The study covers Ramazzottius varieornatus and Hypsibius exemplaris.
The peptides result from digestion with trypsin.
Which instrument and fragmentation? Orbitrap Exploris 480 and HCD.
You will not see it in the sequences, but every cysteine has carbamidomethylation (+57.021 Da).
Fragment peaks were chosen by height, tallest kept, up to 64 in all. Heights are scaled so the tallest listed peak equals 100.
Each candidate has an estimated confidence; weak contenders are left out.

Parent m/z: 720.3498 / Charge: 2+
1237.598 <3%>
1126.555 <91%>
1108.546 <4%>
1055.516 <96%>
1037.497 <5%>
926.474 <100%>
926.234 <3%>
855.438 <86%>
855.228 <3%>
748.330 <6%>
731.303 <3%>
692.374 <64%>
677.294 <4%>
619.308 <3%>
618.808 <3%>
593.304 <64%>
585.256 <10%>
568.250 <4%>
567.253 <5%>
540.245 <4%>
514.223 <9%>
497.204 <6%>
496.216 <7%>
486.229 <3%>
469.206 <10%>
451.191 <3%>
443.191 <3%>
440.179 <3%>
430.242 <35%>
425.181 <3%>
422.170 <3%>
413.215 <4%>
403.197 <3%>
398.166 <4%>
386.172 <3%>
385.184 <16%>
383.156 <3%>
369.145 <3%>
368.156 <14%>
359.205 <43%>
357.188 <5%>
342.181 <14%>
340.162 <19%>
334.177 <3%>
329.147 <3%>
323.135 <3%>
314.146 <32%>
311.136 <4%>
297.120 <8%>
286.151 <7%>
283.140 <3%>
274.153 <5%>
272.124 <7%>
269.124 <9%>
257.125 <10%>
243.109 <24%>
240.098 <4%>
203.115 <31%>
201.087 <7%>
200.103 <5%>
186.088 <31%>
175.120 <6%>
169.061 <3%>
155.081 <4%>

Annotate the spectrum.
* 175.120 = y1
* 359.205 = y3
* 430.242 = y4
* 593.304 = y5
* 692.374 = y6
* 855.438 = y7
* 926.474 = y8
* 1055.516 = y9
* 1126.555 = y10
* 186.088 = b3
* 314.146 = b4
* 385.184 = b5
* 514.223 = b6
* 748.330 = b8
* 342.181 = y3-NH3
* 413.215 = y4-NH3
* 1037.497 = y9-H2O
* 1108.546 = y10-H2O
* 1237.598 = y11-NH3
* 618.808 = y11-H2O++
* 297.120 = b4-NH3
* 368.156 = b5-NH3
* 496.216 = b6-H2O
* 497.204 = b6-NH3
* 567.253 = b7-H2O
* 731.303 = b8-NH3
* 286.151 = a4
* 357.188 = a5
* 486.229 = a6
* 200.103 = QA internal
* 201.087 = AE internal
* 243.109 = GGQ internal
* 257.125 = GQA internal
* 272.124 = AEA internal
* 311.136 = QAE-H2O internal
* 329.147 = QAE internal
* 334.177 = AYV internal
* 619.308 = y11-H2O++ M+1

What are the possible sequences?
AGGQAEAYVYAPSR (prob. 99%)

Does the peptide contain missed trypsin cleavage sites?
Missed sites: 0.

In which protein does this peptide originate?
Polysaccharide lyase 14 domain-containing protein (BV898_19089, A0A9X6NI21, Hypsibius exemplaris), residues 169 to 182.